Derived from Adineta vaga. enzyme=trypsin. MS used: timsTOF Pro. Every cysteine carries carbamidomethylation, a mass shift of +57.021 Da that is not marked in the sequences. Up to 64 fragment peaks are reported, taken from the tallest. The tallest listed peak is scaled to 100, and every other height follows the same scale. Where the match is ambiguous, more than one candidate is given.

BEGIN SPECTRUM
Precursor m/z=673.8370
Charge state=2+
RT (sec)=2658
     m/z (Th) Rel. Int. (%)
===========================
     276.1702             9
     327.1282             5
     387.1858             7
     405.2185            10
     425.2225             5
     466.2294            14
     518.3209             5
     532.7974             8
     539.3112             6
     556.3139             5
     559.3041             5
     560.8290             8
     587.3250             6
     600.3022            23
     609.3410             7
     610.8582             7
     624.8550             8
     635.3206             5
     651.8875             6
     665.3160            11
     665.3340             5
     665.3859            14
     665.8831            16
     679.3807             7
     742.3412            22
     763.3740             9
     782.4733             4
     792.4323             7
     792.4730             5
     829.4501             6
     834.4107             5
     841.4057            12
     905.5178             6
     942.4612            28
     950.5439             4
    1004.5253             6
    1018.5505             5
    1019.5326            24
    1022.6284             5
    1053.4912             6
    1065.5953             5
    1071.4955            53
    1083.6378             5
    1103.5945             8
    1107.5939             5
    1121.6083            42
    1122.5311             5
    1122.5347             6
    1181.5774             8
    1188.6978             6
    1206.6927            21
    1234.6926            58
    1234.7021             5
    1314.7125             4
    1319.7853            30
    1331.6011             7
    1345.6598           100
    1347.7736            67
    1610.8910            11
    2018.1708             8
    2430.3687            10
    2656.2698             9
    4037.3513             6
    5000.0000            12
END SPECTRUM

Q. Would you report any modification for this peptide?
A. No, none to report.

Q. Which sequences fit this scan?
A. FKETVFEGFDK (99%)

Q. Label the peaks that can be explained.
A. 466.2294 y4, 742.3412 y6, 841.4057 y7, 942.4612 y8, 1071.4955 y9, 600.3022 y10^2, 276.1702 b2, 405.2185 b3, 1053.4912 y9-H2O, 1181.5774 y10-H2O, 587.3250 b5-H2O, 665.3160 precursor-NH3^2

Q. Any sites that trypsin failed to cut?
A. Yes; the enzyme missed 1, after K2.

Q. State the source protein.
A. 15-oxoprostaglandin 13-reductase (IZO911_LOCUS32265, A0A819YAC3, Adineta steineri), residues 298 to 308 (shared; other genes: 1).